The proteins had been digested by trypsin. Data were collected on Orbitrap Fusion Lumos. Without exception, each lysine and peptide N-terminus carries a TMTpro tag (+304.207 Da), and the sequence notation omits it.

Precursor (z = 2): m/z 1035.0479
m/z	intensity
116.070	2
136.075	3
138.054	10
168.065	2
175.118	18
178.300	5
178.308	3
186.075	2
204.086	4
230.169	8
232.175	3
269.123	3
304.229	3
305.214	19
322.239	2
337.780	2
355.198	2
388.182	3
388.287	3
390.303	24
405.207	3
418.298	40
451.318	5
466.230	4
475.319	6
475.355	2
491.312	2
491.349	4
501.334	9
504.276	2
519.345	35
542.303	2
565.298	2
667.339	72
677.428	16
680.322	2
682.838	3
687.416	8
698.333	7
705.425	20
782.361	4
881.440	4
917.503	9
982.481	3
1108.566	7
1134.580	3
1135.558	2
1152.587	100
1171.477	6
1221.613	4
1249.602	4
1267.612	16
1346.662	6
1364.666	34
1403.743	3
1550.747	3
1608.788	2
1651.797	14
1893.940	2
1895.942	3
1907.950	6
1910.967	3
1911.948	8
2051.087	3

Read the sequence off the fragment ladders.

Neutral precursor mass: 2068.081 Da, from m/z 1035.0479 at charge 2+.

y fragments, read from the C-terminus, starting with one water and one proton (19.018):
y1 175.118: +156.100 = R
y3 405.207: +230.089 = a gap, perhaps E + T, or M + V
y4 504.276: +99.069 = V
y5 667.339: +163.063 = Y
y6 782.361: +115.022 = D
y7 881.440: +99.079 = V
y8 982.481: +101.041 = T
y10 1152.587: +170.106 = a gap, perhaps A + V, or G + L/I
y11 1267.612: +115.025 = perhaps D
y12 1364.666: +97.054 = P
y13 1550.747: +186.081 = W
y14 1651.797: +101.050 = T
Remainder from the last y ion to MH+: 417.29 = L/I with the terminal +304.21

b series, reading in from the N-terminus, initial value a proton (1.007):
b1 418.298: +417.291 = L/I with the terminal +304.21
b2 519.345: +101.047 = T
b3 705.425: +186.080 = W
b5 917.503: +212.078 = a gap, perhaps D + P

Together the steps give LTWP[115.025][170.106]TVDYV[230.089]R, with each open stretch written as its mass. L stands for leucine or isoleucine, which have the same mass.

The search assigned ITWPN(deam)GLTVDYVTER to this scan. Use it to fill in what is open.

N(deam) accounts for the 115.025 gap (calc. 115.027).
GL accounts for the 170.106 gap (calc. 170.106).
TE accounts for the 230.089 gap (calc. 230.090).
Total: 2068.080 Da calculated, 2068.081 Da from the precursor.

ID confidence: 0.99
Fragment ions: 175.118 (y1), 405.207 (y3), 504.276 (y4), 667.339 (y5), 782.361 (y6), 881.440 (y7), 982.481 (y8), 1152.587 (y10), 1267.612 (y11), 1364.666 (y12), 682.838 (y12++), 1550.747 (y13), 1651.797 (y14), 418.298 (b1), 519.345 (b2), 705.425 (b3), 917.503 (b5), 388.182 (y3-NH3), 1134.580 (y10-H2O), 1135.558 (y10-NH3), 1249.602 (y11-H2O), 1346.662 (y12-H2O), 501.334 (b2-H2O), 687.416 (b3-H2O), 390.303 (a1), 491.349 (a2), 677.428 (a3), 136.075 (Imm-Y), 305.214 (tag ion)